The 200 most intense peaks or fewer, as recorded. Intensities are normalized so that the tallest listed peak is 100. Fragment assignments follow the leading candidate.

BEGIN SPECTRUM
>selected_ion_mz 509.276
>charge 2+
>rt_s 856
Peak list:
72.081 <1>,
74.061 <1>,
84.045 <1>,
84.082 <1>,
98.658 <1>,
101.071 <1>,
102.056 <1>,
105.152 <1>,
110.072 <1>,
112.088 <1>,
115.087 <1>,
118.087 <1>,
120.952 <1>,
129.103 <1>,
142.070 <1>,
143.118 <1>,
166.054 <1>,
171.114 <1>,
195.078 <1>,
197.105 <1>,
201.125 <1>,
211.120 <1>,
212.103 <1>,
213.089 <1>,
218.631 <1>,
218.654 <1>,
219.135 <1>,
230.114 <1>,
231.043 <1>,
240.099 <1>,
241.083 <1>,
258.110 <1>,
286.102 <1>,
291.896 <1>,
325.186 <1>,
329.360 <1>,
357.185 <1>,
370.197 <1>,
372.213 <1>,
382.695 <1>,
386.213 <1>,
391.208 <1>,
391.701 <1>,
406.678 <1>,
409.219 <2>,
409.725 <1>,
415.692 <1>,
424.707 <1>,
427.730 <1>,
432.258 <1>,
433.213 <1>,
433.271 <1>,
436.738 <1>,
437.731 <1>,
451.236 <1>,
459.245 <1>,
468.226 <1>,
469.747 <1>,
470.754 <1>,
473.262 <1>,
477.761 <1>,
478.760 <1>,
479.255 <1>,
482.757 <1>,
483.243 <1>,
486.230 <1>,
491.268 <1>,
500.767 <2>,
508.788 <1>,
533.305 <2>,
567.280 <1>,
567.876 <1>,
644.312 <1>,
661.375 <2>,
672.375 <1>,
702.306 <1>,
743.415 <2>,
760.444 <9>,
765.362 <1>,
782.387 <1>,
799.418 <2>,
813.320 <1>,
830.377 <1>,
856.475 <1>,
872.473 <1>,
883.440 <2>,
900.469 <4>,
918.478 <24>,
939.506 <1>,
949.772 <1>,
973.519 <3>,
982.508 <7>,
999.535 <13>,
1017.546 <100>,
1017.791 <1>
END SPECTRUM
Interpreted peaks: imm(V) 72.081; imm(T) 74.061; imm(E-H2O) 84.045; a1+ 101.071; imm(E) 102.056; imm(R-NH3) 112.088; y1+ 118.087; y2-H2O+ 201.125; y2+ 219.135; a2+ 230.114; b2-H2O+ 240.099; b2-NH3+ 241.083; b2+ 258.110; y7-NH3++ 372.213; b7-H2O++ 391.208; b7-NH3++ 391.701; y4+ 432.258; y8-NH3++ 436.738; b4-NH3+ 468.226; precursor-NH3++ 500.767; y5+ 533.305; y6-NH3+ 672.375; y7-NH3+ 743.415; y7+ 760.444; b7-NH3+ 782.387; b7+ 799.418; y8-NH3+ 872.473; b8-NH3+ 883.440; b8+ 900.469; precursor+ 1017.546
Sequences that fit:
  QEARTGRTV [0.90]
Molecular formula: C40H72N16O15; Calculated mass: 1016.5363 Da; Intensity explained: 66%; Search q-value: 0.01; Neutral mass: 1016.537 Da; Order not fixed by the main ion series: Q1-E2, A3-R4, G6-R7

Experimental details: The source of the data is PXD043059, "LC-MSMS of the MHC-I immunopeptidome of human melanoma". The sample was obtained from Homo sapiens. Sample details: extract: MHC class I immunoprecipitated peptides. No protease was used to prepare these peptides. Which instrument? orbitrap.